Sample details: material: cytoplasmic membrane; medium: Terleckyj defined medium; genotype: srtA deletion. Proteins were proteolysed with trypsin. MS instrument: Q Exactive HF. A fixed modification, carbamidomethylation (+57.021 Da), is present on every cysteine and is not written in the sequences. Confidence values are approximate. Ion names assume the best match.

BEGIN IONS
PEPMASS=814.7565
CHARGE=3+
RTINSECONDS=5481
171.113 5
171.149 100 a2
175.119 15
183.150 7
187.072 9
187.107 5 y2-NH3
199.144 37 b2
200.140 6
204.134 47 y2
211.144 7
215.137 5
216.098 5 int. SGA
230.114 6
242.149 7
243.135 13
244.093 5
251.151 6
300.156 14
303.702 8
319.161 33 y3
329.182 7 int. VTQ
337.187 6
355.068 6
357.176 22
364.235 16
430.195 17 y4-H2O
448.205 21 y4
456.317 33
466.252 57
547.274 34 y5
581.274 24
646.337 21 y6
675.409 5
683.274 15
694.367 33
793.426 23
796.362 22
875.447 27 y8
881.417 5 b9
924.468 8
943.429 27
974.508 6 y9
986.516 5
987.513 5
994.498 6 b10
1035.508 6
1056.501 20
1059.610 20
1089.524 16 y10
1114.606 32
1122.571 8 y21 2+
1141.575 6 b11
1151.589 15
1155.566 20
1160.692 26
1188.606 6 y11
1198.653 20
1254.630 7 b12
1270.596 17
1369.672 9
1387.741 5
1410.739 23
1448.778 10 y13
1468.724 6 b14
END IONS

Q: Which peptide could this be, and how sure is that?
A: VVSGASENHLFLVDVTQVVEN[+0.9840]GK (99%)

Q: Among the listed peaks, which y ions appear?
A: y2, y3, y4, y5, y6, y8, y9, y10, y11, y13 and y21.

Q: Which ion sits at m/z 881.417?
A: The annotation at m/z 881.417 is b9, which stands for the first 9 residues (VVSGASENH), charge 1+.

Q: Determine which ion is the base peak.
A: m/z 171.149 is identified as a2, representing the first 2 residues (VV), charge 1+, minus CO.

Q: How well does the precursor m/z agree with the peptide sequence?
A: That is an error of +1.6 ppm, since the calculated m/z is 814.7552.